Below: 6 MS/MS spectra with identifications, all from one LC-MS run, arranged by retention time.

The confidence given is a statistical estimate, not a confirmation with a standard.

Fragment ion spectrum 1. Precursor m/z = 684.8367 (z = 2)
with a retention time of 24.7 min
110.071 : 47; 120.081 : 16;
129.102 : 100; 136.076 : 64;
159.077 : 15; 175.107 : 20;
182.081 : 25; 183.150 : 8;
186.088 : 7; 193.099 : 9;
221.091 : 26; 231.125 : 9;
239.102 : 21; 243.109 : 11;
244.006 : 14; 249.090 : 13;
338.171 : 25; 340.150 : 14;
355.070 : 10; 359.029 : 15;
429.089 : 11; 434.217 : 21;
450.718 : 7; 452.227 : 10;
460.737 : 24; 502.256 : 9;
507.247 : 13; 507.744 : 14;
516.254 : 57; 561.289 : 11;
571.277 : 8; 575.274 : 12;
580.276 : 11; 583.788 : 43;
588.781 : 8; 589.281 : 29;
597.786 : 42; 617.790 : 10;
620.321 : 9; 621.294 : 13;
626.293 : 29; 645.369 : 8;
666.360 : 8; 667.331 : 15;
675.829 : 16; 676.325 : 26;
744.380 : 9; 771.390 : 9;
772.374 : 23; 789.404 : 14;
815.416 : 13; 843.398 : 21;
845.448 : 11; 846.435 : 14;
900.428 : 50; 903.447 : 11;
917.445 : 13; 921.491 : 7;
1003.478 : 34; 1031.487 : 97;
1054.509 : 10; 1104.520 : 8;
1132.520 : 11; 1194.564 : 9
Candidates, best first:
- ADKHHSLGGQYGV [very strong]
Modifications: none | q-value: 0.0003 | Species: Homo sapiens
Assignments:
110.071 : 47 = H immonium; 120.081 : 16 = ?;
129.102 : 100 = ?; 136.076 : 64 = Y immonium;
159.077 : 15 = a2; 175.107 : 20 = y2;
182.081 : 25 = ?; 183.150 : 8 = ?;
186.088 : 7 = internal GQ; 193.099 : 9 = internal YG-CO;
221.091 : 26 = internal YG; 231.125 : 9 = ?;
239.102 : 21 = ?; 243.109 : 11 = internal GGQ;
244.006 : 14 = ?; 249.090 : 13 = ?;
338.171 : 25 = y3; 340.150 : 14 = ?;
355.070 : 10 = ?; 359.029 : 15 = ?;
429.089 : 11 = ?; 434.217 : 21 = b4-H2O;
450.718 : 7 = y9-NH3++; 452.227 : 10 = b4;
460.737 : 24 = ?; 502.256 : 9 = ?;
507.247 : 13 = b10-H2O++; 507.744 : 14 = b10-NH3++;
516.254 : 57 = b10++; 561.289 : 11 = a5;
571.277 : 8 = b5-H2O; 575.274 : 12 = ?;
580.276 : 11 = y6; 583.788 : 43 = ?;
588.781 : 8 = b11-H2O++; 589.281 : 29 = b5;
597.786 : 42 = b11++; 617.790 : 10 = b12-NH3++;
620.321 : 9 = ?; 621.294 : 13 = ?;
626.293 : 29 = b12++; 645.369 : 8 = ?;
666.360 : 8 = ?; 667.331 : 15 = ?;
675.829 : 16 = precursor-H2O++; 676.325 : 26 = b6;
744.380 : 9 = ?; 771.390 : 9 = b7-H2O;
772.374 : 23 = b7-NH3; 789.404 : 14 = b7;
815.416 : 13 = ?; 843.398 : 21 = ?;
845.448 : 11 = ?; 846.435 : 14 = b8;
900.428 : 50 = y9-NH3; 903.447 : 11 = b9;
917.445 : 13 = y9; 921.491 : 7 = ?;
1003.478 : 34 = ?; 1031.487 : 97 = b10;
1054.509 : 10 = y10; 1104.520 : 8 = ?;
1132.520 : 11 = ?; 1194.564 : 9 = b11

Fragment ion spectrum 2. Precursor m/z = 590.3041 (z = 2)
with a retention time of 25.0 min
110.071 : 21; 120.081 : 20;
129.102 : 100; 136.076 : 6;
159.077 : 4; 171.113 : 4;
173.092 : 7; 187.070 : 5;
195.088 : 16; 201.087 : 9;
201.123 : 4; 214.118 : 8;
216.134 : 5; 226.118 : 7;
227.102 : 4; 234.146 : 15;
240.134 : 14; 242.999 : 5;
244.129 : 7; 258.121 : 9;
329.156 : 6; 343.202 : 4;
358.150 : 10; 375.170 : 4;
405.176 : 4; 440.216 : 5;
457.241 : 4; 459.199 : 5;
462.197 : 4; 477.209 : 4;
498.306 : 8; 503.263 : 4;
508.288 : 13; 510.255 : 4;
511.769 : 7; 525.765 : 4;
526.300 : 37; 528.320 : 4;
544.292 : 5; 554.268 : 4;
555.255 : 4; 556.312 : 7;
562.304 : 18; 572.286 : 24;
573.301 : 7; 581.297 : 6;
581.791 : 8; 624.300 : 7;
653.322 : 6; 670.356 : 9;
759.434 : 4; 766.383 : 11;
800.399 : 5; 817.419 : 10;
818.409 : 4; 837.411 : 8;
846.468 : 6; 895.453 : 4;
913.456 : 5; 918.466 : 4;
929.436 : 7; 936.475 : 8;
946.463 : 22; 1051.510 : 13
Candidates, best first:
- KDVNVNFEKS [very strong]
Modifications: none | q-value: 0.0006 | Species: Homo sapiens
Assignments:
110.071 : 21 = ?; 120.081 : 20 = F immonium;
129.102 : 100 = ?; 136.076 : 6 = ?;
159.077 : 4 = ?; 171.113 : 4 = ?;
173.092 : 7 = ?; 187.070 : 5 = ?;
195.088 : 16 = ?; 201.087 : 9 = ?;
201.123 : 4 = ?; 214.118 : 8 = ?;
216.134 : 5 = a2; 226.118 : 7 = b2-H2O;
227.102 : 4 = b2-NH3; 234.146 : 15 = y2;
240.134 : 14 = ?; 242.999 : 5 = ?;
244.129 : 7 = b2; 258.121 : 9 = ?;
329.156 : 6 = ?; 343.202 : 4 = b3;
358.150 : 10 = ?; 375.170 : 4 = ?;
405.176 : 4 = ?; 440.216 : 5 = b4-NH3;
457.241 : 4 = b4; 459.199 : 5 = ?;
462.197 : 4 = ?; 477.209 : 4 = ?;
498.306 : 8 = ?; 503.263 : 4 = ?;
508.288 : 13 = ?; 510.255 : 4 = y4;
511.769 : 7 = ?; 525.765 : 4 = ?;
526.300 : 37 = ?; 528.320 : 4 = ?;
544.292 : 5 = ?; 554.268 : 4 = ?;
555.255 : 4 = ?; 556.312 : 7 = b5;
562.304 : 18 = ?; 572.286 : 24 = ?;
573.301 : 7 = ?; 581.297 : 6 = precursor-H2O++;
581.791 : 8 = precursor-NH3++; 624.300 : 7 = y5;
653.322 : 6 = b6-NH3; 670.356 : 9 = b6;
759.434 : 4 = ?; 766.383 : 11 = ?;
800.399 : 5 = b7-NH3; 817.419 : 10 = b7;
818.409 : 4 = ?; 837.411 : 8 = y7;
846.468 : 6 = ?; 895.453 : 4 = ?;
913.456 : 5 = ?; 918.466 : 4 = y8-H2O;
929.436 : 7 = b8-NH3; 936.475 : 8 = y8;
946.463 : 22 = b8; 1051.510 : 13 = y9

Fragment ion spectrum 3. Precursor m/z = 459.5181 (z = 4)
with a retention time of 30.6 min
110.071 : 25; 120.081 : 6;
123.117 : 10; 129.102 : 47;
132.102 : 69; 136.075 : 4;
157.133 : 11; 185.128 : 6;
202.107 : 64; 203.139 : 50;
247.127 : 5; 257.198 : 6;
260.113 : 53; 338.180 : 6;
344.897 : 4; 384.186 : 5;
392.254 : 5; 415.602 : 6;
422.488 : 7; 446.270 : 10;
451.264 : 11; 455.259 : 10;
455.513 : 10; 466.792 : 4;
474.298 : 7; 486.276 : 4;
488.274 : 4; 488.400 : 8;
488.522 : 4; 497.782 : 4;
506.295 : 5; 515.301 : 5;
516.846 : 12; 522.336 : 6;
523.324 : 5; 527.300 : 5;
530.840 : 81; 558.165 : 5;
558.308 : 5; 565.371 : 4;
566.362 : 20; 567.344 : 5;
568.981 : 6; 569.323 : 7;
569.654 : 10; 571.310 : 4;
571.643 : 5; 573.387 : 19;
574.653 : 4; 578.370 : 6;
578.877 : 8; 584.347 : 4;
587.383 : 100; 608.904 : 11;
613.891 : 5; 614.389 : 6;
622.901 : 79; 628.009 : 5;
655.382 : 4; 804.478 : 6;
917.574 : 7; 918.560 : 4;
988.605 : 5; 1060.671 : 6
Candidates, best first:
- KALRDAKLDKAQIHDL [strong]
Modifications: none | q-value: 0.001 | Species: Homo sapiens
Assignments:
110.071 : 25 = H immonium; 120.081 : 6 = ?;
123.117 : 10 = ?; 129.102 : 47 = ?;
132.102 : 69 = y1; 136.075 : 4 = ?;
157.133 : 11 = ?; 185.128 : 6 = ?;
202.107 : 64 = ?; 203.139 : 50 = ?;
247.127 : 5 = y2; 257.198 : 6 = ?;
260.113 : 53 = ?; 338.180 : 6 = ?;
344.897 : 4 = ?; 384.186 : 5 = y3;
392.254 : 5 = ?; 415.602 : 6 = ?;
422.488 : 7 = ?; 446.270 : 10 = ?;
451.264 : 11 = ?; 455.259 : 10 = precursor-NH3++++;
455.513 : 10 = precursor-NH3++++ M+1; 466.792 : 4 = ?;
474.298 : 7 = ?; 486.276 : 4 = ?;
488.274 : 4 = ?; 488.400 : 8 = ?;
488.522 : 4 = ?; 497.782 : 4 = b9-NH3++;
506.295 : 5 = b9++; 515.301 : 5 = ?;
516.846 : 12 = ?; 522.336 : 6 = ?;
523.324 : 5 = ?; 527.300 : 5 = ?;
530.840 : 81 = ?; 558.165 : 5 = ?;
558.308 : 5 = ?; 565.371 : 4 = ?;
566.362 : 20 = ?; 567.344 : 5 = ?;
568.981 : 6 = ?; 569.323 : 7 = ?;
569.654 : 10 = y15+++; 571.310 : 4 = ?;
571.643 : 5 = ?; 573.387 : 19 = ?;
574.653 : 4 = ?; 578.370 : 6 = ?;
578.877 : 8 = ?; 584.347 : 4 = b5;
587.383 : 100 = ?; 608.904 : 11 = ?;
613.891 : 5 = ?; 614.389 : 6 = ?;
622.901 : 79 = ?; 628.009 : 5 = ?;
655.382 : 4 = b6; 804.478 : 6 = ?;
917.574 : 7 = ?; 918.560 : 4 = ?;
988.605 : 5 = ?; 1060.671 : 6 = ?

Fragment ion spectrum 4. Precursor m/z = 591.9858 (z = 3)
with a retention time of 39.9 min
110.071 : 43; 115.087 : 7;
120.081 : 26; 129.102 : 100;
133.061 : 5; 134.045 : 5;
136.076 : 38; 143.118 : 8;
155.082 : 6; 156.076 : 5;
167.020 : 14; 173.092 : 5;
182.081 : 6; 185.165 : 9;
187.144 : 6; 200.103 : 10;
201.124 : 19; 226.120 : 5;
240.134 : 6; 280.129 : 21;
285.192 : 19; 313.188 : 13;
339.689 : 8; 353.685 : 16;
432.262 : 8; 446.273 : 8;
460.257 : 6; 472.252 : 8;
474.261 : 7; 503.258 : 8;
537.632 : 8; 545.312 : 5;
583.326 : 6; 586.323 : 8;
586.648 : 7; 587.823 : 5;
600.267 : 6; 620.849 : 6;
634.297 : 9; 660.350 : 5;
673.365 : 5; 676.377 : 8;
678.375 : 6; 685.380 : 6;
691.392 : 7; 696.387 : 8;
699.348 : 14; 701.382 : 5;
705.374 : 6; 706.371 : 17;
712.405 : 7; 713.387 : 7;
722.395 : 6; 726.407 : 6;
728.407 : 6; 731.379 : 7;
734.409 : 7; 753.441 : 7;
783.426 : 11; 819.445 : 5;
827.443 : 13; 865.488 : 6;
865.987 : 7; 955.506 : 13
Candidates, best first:
- ERSVPHLQKVFDRY [very strong]
Modifications: none | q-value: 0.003
Assignments:
110.071 : 43 = H immonium; 115.087 : 7 = ?;
120.081 : 26 = F immonium; 129.102 : 100 = ?;
133.061 : 5 = ?; 134.045 : 5 = ?;
136.076 : 38 = Y immonium; 143.118 : 8 = ?;
155.082 : 6 = ?; 156.076 : 5 = ?;
167.020 : 14 = ?; 173.092 : 5 = ?;
182.081 : 6 = y1; 185.165 : 9 = ?;
187.144 : 6 = ?; 200.103 : 10 = ?;
201.124 : 19 = ?; 226.120 : 5 = ?;
240.134 : 6 = ?; 280.129 : 21 = ?;
285.192 : 19 = ?; 313.188 : 13 = ?;
339.689 : 8 = ?; 353.685 : 16 = b6++;
432.262 : 8 = ?; 446.273 : 8 = ?;
460.257 : 6 = ?; 472.252 : 8 = b4;
474.261 : 7 = b8++; 503.258 : 8 = ?;
537.632 : 8 = ?; 545.312 : 5 = ?;
583.326 : 6 = ?; 586.323 : 8 = ?;
586.648 : 7 = ?; 587.823 : 5 = ?;
600.267 : 6 = y4; 620.849 : 6 = ?;
634.297 : 9 = ?; 660.350 : 5 = ?;
673.365 : 5 = ?; 676.377 : 8 = ?;
678.375 : 6 = ?; 685.380 : 6 = ?;
691.392 : 7 = ?; 696.387 : 8 = ?;
699.348 : 14 = y5; 701.382 : 5 = y11++;
705.374 : 6 = ?; 706.371 : 17 = b6;
712.405 : 7 = ?; 713.387 : 7 = ?;
722.395 : 6 = ?; 726.407 : 6 = ?;
728.407 : 6 = ?; 731.379 : 7 = ?;
734.409 : 7 = ?; 753.441 : 7 = ?;
783.426 : 11 = ?; 819.445 : 5 = b7;
827.443 : 13 = y6; 865.488 : 6 = ?;
865.987 : 7 = ?; 955.506 : 13 = y7

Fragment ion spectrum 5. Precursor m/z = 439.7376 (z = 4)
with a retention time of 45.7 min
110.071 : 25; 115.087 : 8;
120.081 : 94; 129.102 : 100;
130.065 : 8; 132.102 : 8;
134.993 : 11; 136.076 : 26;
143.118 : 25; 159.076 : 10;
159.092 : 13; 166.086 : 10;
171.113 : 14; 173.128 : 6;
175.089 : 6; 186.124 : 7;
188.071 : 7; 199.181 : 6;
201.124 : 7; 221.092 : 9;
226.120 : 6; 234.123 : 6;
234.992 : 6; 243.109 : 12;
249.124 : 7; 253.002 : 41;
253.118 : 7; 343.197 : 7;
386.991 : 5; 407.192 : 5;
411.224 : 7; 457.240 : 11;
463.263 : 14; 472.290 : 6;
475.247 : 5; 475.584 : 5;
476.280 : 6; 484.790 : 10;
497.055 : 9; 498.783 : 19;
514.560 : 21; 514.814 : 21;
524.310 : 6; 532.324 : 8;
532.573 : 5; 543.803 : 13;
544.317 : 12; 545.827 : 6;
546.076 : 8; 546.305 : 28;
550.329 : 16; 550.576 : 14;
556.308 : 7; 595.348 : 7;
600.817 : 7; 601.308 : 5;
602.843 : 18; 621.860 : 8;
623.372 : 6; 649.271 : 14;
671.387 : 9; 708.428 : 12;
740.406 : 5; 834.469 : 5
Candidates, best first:
- KDVNVNFEKSKLTFS [strong]
Modifications: none | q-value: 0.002 | Species: Homo sapiens
Assignments:
110.071 : 25 = ?; 115.087 : 8 = ?;
120.081 : 94 = F immonium; 129.102 : 100 = ?;
130.065 : 8 = ?; 132.102 : 8 = ?;
134.993 : 11 = ?; 136.076 : 26 = ?;
143.118 : 25 = ?; 159.076 : 10 = ?;
159.092 : 13 = ?; 166.086 : 10 = ?;
171.113 : 14 = ?; 173.128 : 6 = ?;
175.089 : 6 = ?; 186.124 : 7 = ?;
188.071 : 7 = ?; 199.181 : 6 = ?;
201.124 : 7 = ?; 221.092 : 9 = ?;
226.120 : 6 = b2-H2O; 234.123 : 6 = ?;
234.992 : 6 = ?; 243.109 : 12 = ?;
249.124 : 7 = ?; 253.002 : 41 = ?;
253.118 : 7 = y2; 343.197 : 7 = b3;
386.991 : 5 = ?; 407.192 : 5 = ?;
411.224 : 7 = ?; 457.240 : 11 = b4;
463.263 : 14 = ?; 472.290 : 6 = ?;
475.247 : 5 = ?; 475.584 : 5 = ?;
476.280 : 6 = ?; 484.790 : 10 = ?;
497.055 : 9 = ?; 498.783 : 19 = ?;
514.560 : 21 = ?; 514.814 : 21 = ?;
524.310 : 6 = ?; 532.324 : 8 = ?;
532.573 : 5 = ?; 543.803 : 13 = ?;
544.317 : 12 = ?; 545.827 : 6 = ?;
546.076 : 8 = ?; 546.305 : 28 = ?;
550.329 : 16 = ?; 550.576 : 14 = ?;
556.308 : 7 = b5; 595.348 : 7 = y5;
600.817 : 7 = y10++; 601.308 : 5 = ?;
602.843 : 18 = ?; 621.860 : 8 = ?;
623.372 : 6 = ?; 649.271 : 14 = ?;
671.387 : 9 = ?; 708.428 : 12 = ?;
740.406 : 5 = ?; 834.469 : 5 = ?

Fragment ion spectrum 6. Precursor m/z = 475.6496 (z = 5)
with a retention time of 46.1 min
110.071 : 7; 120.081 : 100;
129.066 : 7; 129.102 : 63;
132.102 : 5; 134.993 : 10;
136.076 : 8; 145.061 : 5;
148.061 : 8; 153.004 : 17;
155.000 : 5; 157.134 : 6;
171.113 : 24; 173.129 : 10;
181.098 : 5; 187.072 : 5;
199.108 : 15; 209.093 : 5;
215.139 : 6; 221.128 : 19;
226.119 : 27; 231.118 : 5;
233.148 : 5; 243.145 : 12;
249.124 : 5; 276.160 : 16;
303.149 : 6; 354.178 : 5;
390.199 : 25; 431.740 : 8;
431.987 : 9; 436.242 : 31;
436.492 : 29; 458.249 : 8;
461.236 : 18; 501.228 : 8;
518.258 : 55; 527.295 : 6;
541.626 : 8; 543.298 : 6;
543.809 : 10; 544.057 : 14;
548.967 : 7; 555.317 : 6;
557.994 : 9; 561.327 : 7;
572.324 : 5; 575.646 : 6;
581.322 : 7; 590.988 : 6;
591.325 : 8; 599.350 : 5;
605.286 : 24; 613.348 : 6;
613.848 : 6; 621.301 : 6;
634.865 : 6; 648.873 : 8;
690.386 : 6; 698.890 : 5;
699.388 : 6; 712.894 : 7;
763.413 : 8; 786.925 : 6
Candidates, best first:
- PTFQFFKKGQKVGEFSGANKE [strong]
Modifications: none | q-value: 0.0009 | Species: Homo sapiens
Assignments:
110.071 : 7 = ?; 120.081 : 100 = F immonium;
129.066 : 7 = internal GA; 129.102 : 63 = ?;
132.102 : 5 = ?; 134.993 : 10 = ?;
136.076 : 8 = ?; 145.061 : 5 = internal SG;
148.061 : 8 = y1; 153.004 : 17 = ?;
155.000 : 5 = ?; 157.134 : 6 = ?;
171.113 : 24 = a2; 173.129 : 10 = ?;
181.098 : 5 = b2-H2O; 187.072 : 5 = internal GE;
199.108 : 15 = b2; 209.093 : 5 = ?;
215.139 : 6 = ?; 221.128 : 19 = internal TF-CO;
226.119 : 27 = ?; 231.118 : 5 = y4++;
233.148 : 5 = ?; 243.145 : 12 = internal NK;
249.124 : 5 = internal TF; 276.160 : 16 = y2;
303.149 : 6 = y6++; 354.178 : 5 = ?;
390.199 : 25 = y3; 431.740 : 8 = ?;
431.987 : 9 = ?; 436.242 : 31 = ?;
436.492 : 29 = ?; 458.249 : 8 = ?;
461.236 : 18 = y4; 501.228 : 8 = y5-NH3;
518.258 : 55 = y5; 527.295 : 6 = ?;
541.626 : 8 = b14+++; 543.298 : 6 = ?;
543.809 : 10 = ?; 544.057 : 14 = ?;
548.967 : 7 = ?; 555.317 : 6 = ?;
557.994 : 9 = ?; 561.327 : 7 = ?;
572.324 : 5 = ?; 575.646 : 6 = ?;
581.322 : 7 = ?; 590.988 : 6 = ?;
591.325 : 8 = ?; 599.350 : 5 = ?;
605.286 : 24 = y6; 613.348 : 6 = ?;
613.848 : 6 = ?; 621.301 : 6 = b5;
634.865 : 6 = ?; 648.873 : 8 = ?;
690.386 : 6 = ?; 698.890 : 5 = ?;
699.388 : 6 = ?; 712.894 : 7 = ?;
763.413 : 8 = ?; 786.925 : 6 = ?

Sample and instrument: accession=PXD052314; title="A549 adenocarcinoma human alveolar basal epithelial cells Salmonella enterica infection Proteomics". Species in the dataset: Escherichia coli and Homo sapiens. The study asks whether proteasome-derived peptides act as antimicrobial defense peptides and how proteasome composition changes during bacterial infection. A549 lung epithelial cells were infected with Salmonella enterica for 1 or 4 hours in triplicate and analysed by whole-cell shotgun proteomics, peptidomics of proteasome-derived peptides (MAPP) and proteasome pull-down proteomics. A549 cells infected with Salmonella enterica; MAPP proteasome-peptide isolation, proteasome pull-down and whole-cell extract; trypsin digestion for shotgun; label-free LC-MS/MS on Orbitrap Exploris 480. The peptides were analyzed without enzymatic digestion. Instrument and fragmentation method: Orbitrap Exploris 480, HCD.